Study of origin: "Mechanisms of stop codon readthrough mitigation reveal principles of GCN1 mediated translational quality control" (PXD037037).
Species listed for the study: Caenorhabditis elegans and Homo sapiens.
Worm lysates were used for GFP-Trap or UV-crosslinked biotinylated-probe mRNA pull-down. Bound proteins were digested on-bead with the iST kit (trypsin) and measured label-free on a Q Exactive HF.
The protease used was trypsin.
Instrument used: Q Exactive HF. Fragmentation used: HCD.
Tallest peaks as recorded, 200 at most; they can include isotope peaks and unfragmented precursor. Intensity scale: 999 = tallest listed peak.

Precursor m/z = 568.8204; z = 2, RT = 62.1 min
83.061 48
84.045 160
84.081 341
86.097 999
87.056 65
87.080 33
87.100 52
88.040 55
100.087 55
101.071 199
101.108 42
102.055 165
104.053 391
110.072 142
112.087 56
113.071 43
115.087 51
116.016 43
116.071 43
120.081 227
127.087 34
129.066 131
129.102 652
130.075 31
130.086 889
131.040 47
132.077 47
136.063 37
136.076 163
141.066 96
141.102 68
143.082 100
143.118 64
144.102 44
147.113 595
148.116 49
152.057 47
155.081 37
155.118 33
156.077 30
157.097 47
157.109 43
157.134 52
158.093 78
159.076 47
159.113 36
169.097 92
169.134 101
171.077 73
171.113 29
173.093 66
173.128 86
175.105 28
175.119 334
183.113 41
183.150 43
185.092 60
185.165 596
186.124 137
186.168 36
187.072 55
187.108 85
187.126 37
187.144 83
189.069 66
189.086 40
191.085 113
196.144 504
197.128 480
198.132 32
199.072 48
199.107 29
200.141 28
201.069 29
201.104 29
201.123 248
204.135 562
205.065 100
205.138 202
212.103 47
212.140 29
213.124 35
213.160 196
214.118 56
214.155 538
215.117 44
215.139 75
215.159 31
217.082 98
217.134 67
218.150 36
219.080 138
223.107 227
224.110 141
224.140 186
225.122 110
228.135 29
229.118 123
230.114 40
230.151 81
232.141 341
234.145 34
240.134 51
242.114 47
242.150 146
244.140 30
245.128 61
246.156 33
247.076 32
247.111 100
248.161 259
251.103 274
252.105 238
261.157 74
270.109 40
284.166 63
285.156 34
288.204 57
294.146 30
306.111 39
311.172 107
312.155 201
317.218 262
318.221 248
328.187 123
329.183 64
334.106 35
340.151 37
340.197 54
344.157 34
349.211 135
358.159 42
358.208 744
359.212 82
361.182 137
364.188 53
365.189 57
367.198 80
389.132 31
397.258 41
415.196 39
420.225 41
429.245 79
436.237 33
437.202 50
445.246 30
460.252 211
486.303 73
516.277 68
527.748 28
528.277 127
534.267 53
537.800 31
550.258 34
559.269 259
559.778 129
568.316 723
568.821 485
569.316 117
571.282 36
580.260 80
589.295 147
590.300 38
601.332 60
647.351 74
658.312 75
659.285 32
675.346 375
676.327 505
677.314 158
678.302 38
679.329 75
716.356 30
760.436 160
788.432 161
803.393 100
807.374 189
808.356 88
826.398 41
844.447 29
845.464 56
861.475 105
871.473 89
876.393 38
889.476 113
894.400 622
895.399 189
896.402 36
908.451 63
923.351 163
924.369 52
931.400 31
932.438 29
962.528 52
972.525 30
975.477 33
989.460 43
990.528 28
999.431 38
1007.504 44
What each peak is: E-H2O immonium at 84.045; K-NH3 immonium at 84.081; L/I immonium at 86.097; L/I immonium iso1 at 87.100; K immonium at 101.108; E immonium at 102.055; R-NH3 immonium at 112.087; F immonium at 120.081; y1-H2O at 129.102; y1-NH3 at 130.086; y1 at 147.113; y1 iso1 at 148.116; y2-H2O at 230.151; y2 at 248.161; y3 at 349.211; b3 at 415.196; b7-H2O²⁺ at 436.237; b7²⁺ at 445.246; b4 at 528.277; parent²⁺ at 568.821; a5 at 647.351; b5-NH3 at 658.312; b5 at 675.346; a6 at 760.436; b6 at 788.432; b7-H2O at 871.473; b7 at 889.476; y8-H2O at 962.528; b8-H2O at 972.525; b8 at 990.528
Peptide: REELFITTK - 0.98
Chemical formula: C51H85N13O16 | Calculated mass: 1135.6237 Da | Precursor error: +2.2 ppm | Intensity explained: 26% | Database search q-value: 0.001 | Protein: NADP-dependent oxidoreductase domain-containing protein (C07D8.6, P91020) | Measured neutral mass: 1135.626 Da